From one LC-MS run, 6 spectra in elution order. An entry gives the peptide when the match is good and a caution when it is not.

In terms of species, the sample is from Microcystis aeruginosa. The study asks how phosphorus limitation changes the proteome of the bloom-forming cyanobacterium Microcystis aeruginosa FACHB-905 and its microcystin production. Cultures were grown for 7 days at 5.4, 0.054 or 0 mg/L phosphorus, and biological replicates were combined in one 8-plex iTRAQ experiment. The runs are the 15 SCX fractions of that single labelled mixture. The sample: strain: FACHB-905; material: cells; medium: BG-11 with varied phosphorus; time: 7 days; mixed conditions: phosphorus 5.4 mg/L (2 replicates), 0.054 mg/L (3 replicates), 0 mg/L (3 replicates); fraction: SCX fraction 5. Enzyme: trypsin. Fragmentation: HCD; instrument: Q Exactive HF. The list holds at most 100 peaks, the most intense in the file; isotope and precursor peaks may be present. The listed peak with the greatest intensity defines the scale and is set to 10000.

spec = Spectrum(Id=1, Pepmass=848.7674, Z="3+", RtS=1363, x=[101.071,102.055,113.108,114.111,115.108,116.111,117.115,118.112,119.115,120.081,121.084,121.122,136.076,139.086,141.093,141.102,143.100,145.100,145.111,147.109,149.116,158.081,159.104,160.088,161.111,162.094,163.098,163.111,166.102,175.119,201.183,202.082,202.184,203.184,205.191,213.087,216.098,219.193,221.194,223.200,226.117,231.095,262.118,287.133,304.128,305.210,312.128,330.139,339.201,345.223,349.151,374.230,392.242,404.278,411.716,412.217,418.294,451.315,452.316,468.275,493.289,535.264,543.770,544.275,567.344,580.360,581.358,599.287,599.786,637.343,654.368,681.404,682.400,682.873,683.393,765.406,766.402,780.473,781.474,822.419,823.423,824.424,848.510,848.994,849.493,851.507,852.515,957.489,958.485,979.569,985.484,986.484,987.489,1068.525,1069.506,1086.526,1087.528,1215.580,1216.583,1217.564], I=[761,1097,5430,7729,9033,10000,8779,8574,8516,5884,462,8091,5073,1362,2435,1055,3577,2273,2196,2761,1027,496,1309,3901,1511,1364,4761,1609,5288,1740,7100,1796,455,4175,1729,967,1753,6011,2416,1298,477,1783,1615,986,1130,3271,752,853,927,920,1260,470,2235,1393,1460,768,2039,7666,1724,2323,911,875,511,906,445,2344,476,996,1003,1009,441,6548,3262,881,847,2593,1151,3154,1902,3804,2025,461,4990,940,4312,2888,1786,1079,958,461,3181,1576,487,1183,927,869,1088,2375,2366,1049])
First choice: [+304.2054]-STSGQGYTEFNSQAVTEK[+304.2054] picked at isotope +2 [95%]
Intensity explained: 56%; Bond coverage: 14 of 17; From protein: DNA polymerase I (polA, B0JWF3); Position in protein: 169-186; Organism: Microcystis aeruginosa; Precursor neutral mass: 2543.280 Da (M+2 peak)
Annotated peaks:
| m/z | ion |
|---|---|
| 101.071 | imm(Q) |
| 102.055 | imm(E) |
| 113.108 | reporter |
| 114.111 | reporter |
| 115.108 | reporter |
| 116.111 | reporter |
| 117.115 | reporter |
| 118.112 | reporter |
| 119.115 | reporter |
| 121.122 | reporter |
| 136.076 | imm(Y) |
| 287.133 | internal SQA |
| 305.210 | whole tag |
| 312.128 | internal NSQ-H2O |
| 330.139 | internal NSQ |
| 349.151 | internal QGY |
| 392.242 | b1 |
| 451.315 | y1 |
| 452.316 | y1 13C |
| 493.289 | b2 |
| 580.360 | y2 |
| 581.358 | y2 13C |
| 637.343 | b4 |
| 681.404 | y3 |
| 765.406 | b5 |
| 780.473 | y4 |
| 781.474 | y4 13C |
| 822.419 | b6 |
| 823.423 | b6 13C |
| 824.424 | b6 13C2 |
| 851.507 | y5 |
| 852.515 | y5 13C |
| 957.489 | a7 |
| 958.485 | a7 13C |
| 979.569 | y6 |
| 985.484 | b7 |
| 986.484 | b7 13C |
| 987.489 | b7 13C2 |
| 1068.525 | b8-H2O |
| 1069.506 | b8-NH3 |
| 1086.526 | b8 |
| 1087.528 | b8 13C |
| 1215.580 | b9 |
| 1216.583 | b9 13C |

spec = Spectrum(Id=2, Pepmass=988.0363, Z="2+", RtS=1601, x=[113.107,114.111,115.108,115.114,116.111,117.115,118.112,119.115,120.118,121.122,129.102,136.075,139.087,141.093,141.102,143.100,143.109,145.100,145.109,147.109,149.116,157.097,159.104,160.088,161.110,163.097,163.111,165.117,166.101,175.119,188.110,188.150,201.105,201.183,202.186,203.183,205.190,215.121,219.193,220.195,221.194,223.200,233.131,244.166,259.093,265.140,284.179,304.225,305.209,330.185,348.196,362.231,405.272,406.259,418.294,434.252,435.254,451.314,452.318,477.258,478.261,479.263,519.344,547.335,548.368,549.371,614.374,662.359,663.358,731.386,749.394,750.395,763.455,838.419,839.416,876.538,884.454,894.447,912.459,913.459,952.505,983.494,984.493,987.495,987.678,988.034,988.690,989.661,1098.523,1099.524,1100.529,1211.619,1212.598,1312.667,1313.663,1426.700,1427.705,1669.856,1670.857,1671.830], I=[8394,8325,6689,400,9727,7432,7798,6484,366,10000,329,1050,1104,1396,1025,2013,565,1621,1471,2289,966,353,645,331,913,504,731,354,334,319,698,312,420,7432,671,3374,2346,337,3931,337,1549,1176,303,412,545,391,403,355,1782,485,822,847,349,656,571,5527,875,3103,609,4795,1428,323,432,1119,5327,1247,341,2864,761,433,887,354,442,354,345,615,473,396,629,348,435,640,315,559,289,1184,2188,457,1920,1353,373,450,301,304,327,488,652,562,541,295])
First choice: [+304.2054]-EIDSYADLTNPK[+304.2054] picked at isotope +1 [99%]
Intensity explained: 63%; Bond coverage: 11 of 11; From protein: Iron transport system substrate-binding protein (MAE_56680, B0JHS8); Position in protein: 151-162; Organism: Microcystis aeruginosa; Precursor neutral mass: 1974.058 Da (M+1 peak)
Annotated peaks:
| m/z | ion |
|---|---|
| 113.107 | reporter |
| 114.111 | reporter |
| 115.108 | reporter |
| 115.114 | reporter |
| 116.111 | reporter |
| 117.115 | reporter |
| 118.112 | reporter |
| 119.115 | reporter |
| 120.118 | reporter |
| 121.122 | reporter |
| 136.075 | imm(Y) |
| 305.209 | whole tag |
| 406.259 | a1 |
| 434.252 | b1 |
| 435.254 | b1 13C |
| 451.314 | y1 |
| 452.318 | y1 13C |
| 519.344 | a2 |
| 547.335 | b2 |
| 548.368 | y2 |
| 549.371 | y2 13C |
| 662.359 | b3 |
| 663.358 | b3 13C |
| 731.386 | b4-H2O |
| 749.394 | b4 |
| 750.395 | b4 13C |
| 763.455 | y4 |
| 876.538 | y5 |
| 894.447 | b5-H2O |
| 912.459 | b5 |
| 913.459 | b5 13C |
| 983.494 | b6 |
| 984.493 | b6 13C |
| 1098.523 | b7 |
| 1099.524 | b7 13C |
| 1100.529 | b7 13C2 |
| 1211.619 | b8 |
| 1312.667 | b9 |
| 1313.663 | b9 13C |
| 1426.700 | b10 |
| 1427.705 | y10 |

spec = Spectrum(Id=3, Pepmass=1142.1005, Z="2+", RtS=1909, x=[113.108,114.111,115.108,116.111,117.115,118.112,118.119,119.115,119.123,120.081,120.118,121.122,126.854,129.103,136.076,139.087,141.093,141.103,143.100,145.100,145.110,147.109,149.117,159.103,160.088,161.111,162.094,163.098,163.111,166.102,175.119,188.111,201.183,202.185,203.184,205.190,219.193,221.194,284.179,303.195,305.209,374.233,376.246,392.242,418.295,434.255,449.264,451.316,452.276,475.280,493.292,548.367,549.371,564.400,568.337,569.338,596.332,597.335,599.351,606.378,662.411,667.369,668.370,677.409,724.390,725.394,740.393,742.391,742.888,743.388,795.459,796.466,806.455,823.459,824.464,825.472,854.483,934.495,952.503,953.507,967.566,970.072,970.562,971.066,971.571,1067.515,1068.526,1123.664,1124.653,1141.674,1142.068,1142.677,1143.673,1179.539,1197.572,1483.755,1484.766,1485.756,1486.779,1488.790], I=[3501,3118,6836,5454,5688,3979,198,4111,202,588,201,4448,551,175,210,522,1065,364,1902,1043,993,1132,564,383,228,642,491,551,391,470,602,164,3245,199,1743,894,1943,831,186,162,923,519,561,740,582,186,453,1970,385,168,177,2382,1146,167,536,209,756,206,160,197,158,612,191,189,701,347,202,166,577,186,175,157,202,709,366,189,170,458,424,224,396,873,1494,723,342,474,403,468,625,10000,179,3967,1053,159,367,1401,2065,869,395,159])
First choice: [+304.2054]-SGFAGVEN[+0.9840]ELFYNPK[+304.2054] picked at isotope +2 [90%]
Intensity explained: 50%; Bond coverage: 11 of 14; From protein: NAD(P) transhydrogenase subunit beta (pntB, B0JL21); Position in protein: 432-446; Organism: Microcystis aeruginosa; Precursor neutral mass: 2282.186 Da (M+2 peak)
Annotated peaks:
| m/z | ion |
|---|---|
| 113.108 | reporter |
| 114.111 | reporter |
| 115.108 | reporter |
| 116.111 | reporter |
| 117.115 | reporter |
| 118.112 | reporter |
| 118.119 | reporter |
| 119.115 | reporter |
| 119.123 | reporter |
| 120.118 | reporter |
| 121.122 | reporter |
| 136.076 | imm(Y) |
| 305.209 | whole tag |
| 392.242 | b1 |
| 449.264 | b2 |
| 451.316 | y1 |
| 548.367 | y2 |
| 549.371 | y2 13C |
| 568.337 | a3 |
| 569.338 | a3 13C |
| 596.332 | b3 |
| 597.335 | b3 13C |
| 662.411 | y3 |
| 667.369 | b4 |
| 668.370 | b4 13C |
| 724.390 | b5 |
| 725.394 | b5 13C |
| 795.459 | a6 |
| 796.466 | a6 13C |
| 823.459 | b6 |
| 824.464 | b6 13C |
| 825.472 | b6 13C2 |
| 934.495 | b7-H2O |
| 952.503 | b7 |
| 953.507 | b7 13C |
| 1067.515 | b8 |
| 1068.526 | b8 13C |
| 1179.539 | b9-NH3 |

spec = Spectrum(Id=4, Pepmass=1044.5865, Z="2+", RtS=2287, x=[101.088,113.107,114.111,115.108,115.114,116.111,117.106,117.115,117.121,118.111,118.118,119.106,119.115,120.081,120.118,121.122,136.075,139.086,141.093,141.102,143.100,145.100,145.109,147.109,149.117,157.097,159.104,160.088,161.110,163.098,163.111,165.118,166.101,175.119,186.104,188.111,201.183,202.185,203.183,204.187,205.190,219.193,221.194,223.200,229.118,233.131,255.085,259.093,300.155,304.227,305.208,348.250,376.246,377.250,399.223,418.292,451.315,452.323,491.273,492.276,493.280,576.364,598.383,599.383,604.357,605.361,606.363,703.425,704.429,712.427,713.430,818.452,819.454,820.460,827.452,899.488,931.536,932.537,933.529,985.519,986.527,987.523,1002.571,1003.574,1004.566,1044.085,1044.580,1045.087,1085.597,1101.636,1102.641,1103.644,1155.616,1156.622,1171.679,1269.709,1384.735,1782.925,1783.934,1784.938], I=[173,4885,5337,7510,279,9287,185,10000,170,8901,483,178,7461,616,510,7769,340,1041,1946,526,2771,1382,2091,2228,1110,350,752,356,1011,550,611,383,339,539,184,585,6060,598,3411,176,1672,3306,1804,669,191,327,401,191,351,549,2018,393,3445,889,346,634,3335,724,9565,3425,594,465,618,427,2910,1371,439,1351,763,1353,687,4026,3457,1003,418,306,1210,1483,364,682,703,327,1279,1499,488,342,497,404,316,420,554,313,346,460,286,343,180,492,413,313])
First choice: [+304.2054]-ADIVDIAVSADNFK[+304.2054] picked at isotope +2 [99%]
Intensity explained: 72%; Bond coverage: 12 of 13; From protein: Beta-Ig-H3/fasciclin (MAE_54040, B0JGG0); Position in protein: 2-15; Organism: Microcystis aeruginosa; Precursor neutral mass: 2087.158 Da (M+2 peak)
Annotated peaks:
| m/z | ion |
|---|---|
| 113.107 | reporter |
| 114.111 | reporter |
| 115.108 | reporter |
| 115.114 | reporter |
| 116.111 | reporter |
| 117.106 | reporter |
| 117.115 | reporter |
| 117.121 | reporter |
| 118.111 | reporter |
| 118.118 | reporter |
| 119.106 | reporter |
| 119.115 | reporter |
| 120.118 | reporter |
| 121.122 | reporter |
| 300.155 | internal DIA |
| 305.208 | whole tag |
| 348.250 | a1 |
| 376.246 | b1 |
| 377.250 | b1 13C |
| 399.223 | internal VDIA |
| 451.315 | y1 |
| 491.273 | b2 |
| 492.276 | b2 13C |
| 493.280 | b2 13C2 |
| 576.364 | a3 |
| 598.383 | y2 |
| 599.383 | y2 13C |
| 604.357 | b3 |
| 605.361 | b3 13C |
| 606.363 | b3 13C2 |
| 703.425 | b4 |
| 704.429 | b4 13C |
| 712.427 | y3 |
| 713.430 | y3 13C |
| 818.452 | b5 |
| 819.454 | b5 13C |
| 820.460 | b5 13C2 |
| 827.452 | y4 |
| 931.536 | b6 |
| 932.537 | b6 13C |
| 985.519 | y6 |
| 986.527 | y6 13C |
| 987.523 | y6 13C2 |
| 1002.571 | b7 |
| 1003.574 | b7 13C |
| 1101.636 | b8 |
| 1102.641 | b8 13C |
| 1103.644 | b8 13C2 |
| 1155.616 | y8 |
| 1156.622 | y8 13C |

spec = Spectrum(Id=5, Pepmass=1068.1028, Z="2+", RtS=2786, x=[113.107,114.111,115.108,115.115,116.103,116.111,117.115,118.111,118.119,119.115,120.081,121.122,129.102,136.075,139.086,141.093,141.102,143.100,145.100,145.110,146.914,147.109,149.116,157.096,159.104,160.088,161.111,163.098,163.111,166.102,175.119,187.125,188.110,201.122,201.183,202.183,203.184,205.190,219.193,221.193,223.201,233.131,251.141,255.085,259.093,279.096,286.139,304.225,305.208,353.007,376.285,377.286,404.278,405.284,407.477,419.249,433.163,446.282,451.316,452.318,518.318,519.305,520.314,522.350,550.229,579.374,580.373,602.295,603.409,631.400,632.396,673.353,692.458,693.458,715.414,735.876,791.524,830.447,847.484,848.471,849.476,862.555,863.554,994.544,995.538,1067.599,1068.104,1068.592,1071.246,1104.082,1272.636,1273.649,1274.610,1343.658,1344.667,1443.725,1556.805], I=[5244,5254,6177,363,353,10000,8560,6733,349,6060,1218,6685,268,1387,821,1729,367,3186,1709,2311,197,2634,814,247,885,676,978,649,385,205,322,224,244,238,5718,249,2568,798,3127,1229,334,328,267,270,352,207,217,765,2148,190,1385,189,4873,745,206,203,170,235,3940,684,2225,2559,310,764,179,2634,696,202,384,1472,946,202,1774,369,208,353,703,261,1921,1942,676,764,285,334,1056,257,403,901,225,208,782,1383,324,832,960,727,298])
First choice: [+304.2054]-VNLTDFYDAVLGAK[+304.2054] picked at isotope +1 [50%]; alternatively [+304.2054]-VN[+0.9840]LTDFYDAVLGAK[+304.2054] [45%]
From protein: Transcriptional regulator (MAE_13690, B0JU03); Position in protein: 46-59; Organism: Microcystis aeruginosa; Precursor neutral mass: 2134.191 Da (M+1 peak)
Annotated peaks (best match):
| m/z | ion |
|---|---|
| 113.107 | reporter |
| 114.111 | reporter |
| 115.108 | reporter |
| 115.115 | reporter |
| 116.103 | reporter |
| 116.111 | reporter |
| 117.115 | reporter |
| 118.111 | reporter |
| 118.119 | reporter |
| 119.115 | reporter |
| 121.122 | reporter |
| 136.075 | imm(Y) |
| 286.139 | internal DAV |
| 305.208 | whole tag |
| 376.285 | a1 |
| 377.286 | a1 13C |
| 404.278 | b1 |
| 405.284 | b1 13C |
| 451.316 | y1 |
| 452.318 | y1 13C |
| 518.318 | b2 |
| 522.350 | y2 |
| 579.374 | y3 |
| 580.373 | y3 13C |
| 603.409 | a3 |
| 631.400 | b3 |
| 692.458 | y4 |
| 693.458 | y4 13C |
| 715.414 | b4-NH3 |
| 791.524 | y5 |
| 830.447 | b5-NH3 |
| 847.484 | b5 |
| 862.555 | y6 |
| 863.554 | y6 13C |
| 994.544 | b6 |
| 1067.599 | precursor 2+ |
| 1068.104 | precursor 2+ 13C |
| 1272.636 | b8 |
| 1273.649 | b8 13C |
| 1343.658 | b9 |
| 1344.667 | b9 13C |

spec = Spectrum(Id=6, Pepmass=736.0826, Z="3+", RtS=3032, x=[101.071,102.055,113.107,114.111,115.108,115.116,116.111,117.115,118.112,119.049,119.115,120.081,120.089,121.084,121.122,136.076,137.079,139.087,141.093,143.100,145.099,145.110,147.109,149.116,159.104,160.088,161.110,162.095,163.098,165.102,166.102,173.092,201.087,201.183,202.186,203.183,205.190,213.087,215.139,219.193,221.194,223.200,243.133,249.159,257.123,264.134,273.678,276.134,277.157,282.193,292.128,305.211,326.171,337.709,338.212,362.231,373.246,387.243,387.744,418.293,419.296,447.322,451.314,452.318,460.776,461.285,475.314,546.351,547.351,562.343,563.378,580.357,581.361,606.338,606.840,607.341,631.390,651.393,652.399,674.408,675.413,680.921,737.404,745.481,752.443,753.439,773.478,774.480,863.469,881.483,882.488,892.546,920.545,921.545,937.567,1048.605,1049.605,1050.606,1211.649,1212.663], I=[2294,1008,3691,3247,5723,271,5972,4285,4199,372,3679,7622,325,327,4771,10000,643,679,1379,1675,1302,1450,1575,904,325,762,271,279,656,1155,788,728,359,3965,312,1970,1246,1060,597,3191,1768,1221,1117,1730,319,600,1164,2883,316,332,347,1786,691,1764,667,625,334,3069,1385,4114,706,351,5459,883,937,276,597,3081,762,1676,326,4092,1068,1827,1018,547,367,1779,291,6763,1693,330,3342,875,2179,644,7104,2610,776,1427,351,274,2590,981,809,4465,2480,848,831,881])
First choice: [+304.2054]-LQQVFQYLETAEK[+304.2054] picked at isotope +1 [99%]
Intensity explained: 66%; Bond coverage: 11 of 12; From protein: Tetratricopeptide TPR_2 (MAE_53600, B0JYE4); Position in protein: 147-159; Organism: Microcystis aeruginosa; Precursor neutral mass: 2205.226 Da (M+1 peak)
Annotated peaks:
| m/z | ion |
|---|---|
| 101.071 | imm(Q) |
| 102.055 | imm(E) |
| 113.107 | reporter |
| 114.111 | reporter |
| 115.108 | reporter |
| 115.116 | reporter |
| 116.111 | reporter |
| 117.115 | reporter |
| 118.112 | reporter |
| 119.115 | reporter |
| 121.122 | reporter |
| 136.076 | imm(Y) |
| 137.079 | imm(Y) 13C |
| 173.092 | internal TA |
| 201.087 | internal AE |
| 215.139 | internal LE-CO |
| 243.133 | internal LE |
| 257.123 | internal QQ |
| 264.134 | internal QY-CO |
| 276.134 | internal FQ |
| 292.128 | internal QY |
| 305.211 | whole tag |
| 418.293 | b1 |
| 419.296 | b1 13C |
| 451.314 | y1 |
| 452.318 | y1 13C |
| 546.351 | b2 |
| 547.351 | b2 13C |
| 562.343 | y2-H2O |
| 580.357 | y2 |
| 581.361 | y2 13C |
| 651.393 | y3 |
| 652.399 | y3 13C |
| 674.408 | b3 |
| 675.413 | b3 13C |
| 745.481 | a4 |
| 752.443 | y4 |
| 753.439 | y4 13C |
| 773.478 | b4 |
| 774.480 | b4 13C |
| 863.469 | y5-H2O |
| 881.483 | y5 |
| 882.488 | y5 13C |
| 892.546 | a5 |
| 920.545 | b5 |
| 921.545 | b5 13C |
| 1048.605 | b6 |
| 1049.605 | b6 13C |
| 1050.606 | b6 13C2 |